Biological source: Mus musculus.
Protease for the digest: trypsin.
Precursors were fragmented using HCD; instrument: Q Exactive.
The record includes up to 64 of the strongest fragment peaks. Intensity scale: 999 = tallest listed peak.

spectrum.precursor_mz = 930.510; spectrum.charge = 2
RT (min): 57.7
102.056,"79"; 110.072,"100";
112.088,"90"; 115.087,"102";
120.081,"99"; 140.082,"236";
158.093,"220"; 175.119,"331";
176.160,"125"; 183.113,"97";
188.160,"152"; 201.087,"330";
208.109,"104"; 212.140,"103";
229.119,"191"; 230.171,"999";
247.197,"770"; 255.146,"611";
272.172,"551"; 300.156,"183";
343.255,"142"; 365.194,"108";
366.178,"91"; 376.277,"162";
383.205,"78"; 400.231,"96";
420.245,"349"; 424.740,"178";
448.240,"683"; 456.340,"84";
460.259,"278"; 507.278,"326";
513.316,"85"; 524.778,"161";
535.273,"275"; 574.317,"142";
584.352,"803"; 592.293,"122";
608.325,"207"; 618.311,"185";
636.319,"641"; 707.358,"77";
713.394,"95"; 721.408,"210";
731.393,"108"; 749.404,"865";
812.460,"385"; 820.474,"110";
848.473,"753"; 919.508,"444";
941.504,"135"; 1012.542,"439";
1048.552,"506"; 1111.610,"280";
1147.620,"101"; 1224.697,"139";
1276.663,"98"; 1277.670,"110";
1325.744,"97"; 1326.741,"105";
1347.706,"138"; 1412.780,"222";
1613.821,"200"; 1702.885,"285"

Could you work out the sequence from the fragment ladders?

Precursor neutral mass is 1859.005 Da (m/z 930.510, charge state 2+).

y-ion ladder, read starting at the C-terminus, from H2O plus a proton (19.018):
y1 175.119: +156.101 = R
y2 272.172: +97.053 = P
y3 400.231: +128.059 = Q
y4 513.316: +113.085 = L/I
y5 584.352: +71.036 = A
y6 713.394: +129.042 = E
y7 812.460: +99.066 = V
y8 941.504: +129.044 = E
y9 1012.542: +71.038 = A
y10 1111.610: +99.068 = V
y11 1224.697: +113.087 = L/I
y12 1325.744: +101.047 = T
y13 1412.780: +87.036 = S
From the final y ion to the whole peptide (MH+): 447.23 = a gap consistent with A + M(+15.99), or M + S, after taking off the terminal +229.16

b series read N-terminus first; origin at a proton (1.007):
b ion 448.240: +447.233 = a gap consistent with A + M(+15.99), or M + S, after taking off the terminal +229.16
b ion 535.273: +87.033 = S
b ion 636.319: +101.046 = T
b ion 749.404: +113.085 = L/I
b ion 848.473: +99.069 = V
b ion 919.508: +71.035 = A
b ion 1048.552: +129.044 = E
b ion 1147.620: +99.068 = V
b ion 1276.663: +129.043 = E
b ion 1347.706: +71.043 = A

These steps get as far as <gap 447.233>STLVAEVEALQPR, leaving the gaps open. L stands for leucine or isoleucine, which have the same mass.

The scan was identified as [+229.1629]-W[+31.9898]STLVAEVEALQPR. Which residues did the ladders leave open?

447.233 = [+229.1629]-W[+31.9898] (calculated 447.232)
Total: 1858.999 Da calculated, 1859.005 Da from the precursor.

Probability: 90%
What each peak is: 175.12 y1 | 272.17 y2 | 400.23 y3 | 513.32 y4 | 584.35 y5 | 713.39 y6 | 812.46 y7 | 941.50 y8 | 1012.54 y9 | 1111.61 y10 | 1224.70 y11 | 1325.74 y12 | 1412.78 y13 | 448.24 b1 | 535.27 b2 | 636.32 b3 | 749.40 b4 | 848.47 b5 | 919.51 b6 | 1048.55 b7 | 1147.62 b8 | 1276.66 b9 | 1347.71 b10 | 158.09 y1-NH3 | 255.15 y2-NH3 | 383.21 y3-NH3 | 618.31 b3-H2O | 731.39 b4-H2O | 420.25 a1 | 507.28 a2 | 608.33 a3 | 721.41 a4 | 820.47 a5 | 201.09 internal-AE | 229.12 internal-EV | 300.16 internal-VAE | 102.06 imm E | 112.09 imm R-NH3 | 230.17 cleaved tag | 1277.67 b9 iso1 | 1326.74 y12 iso1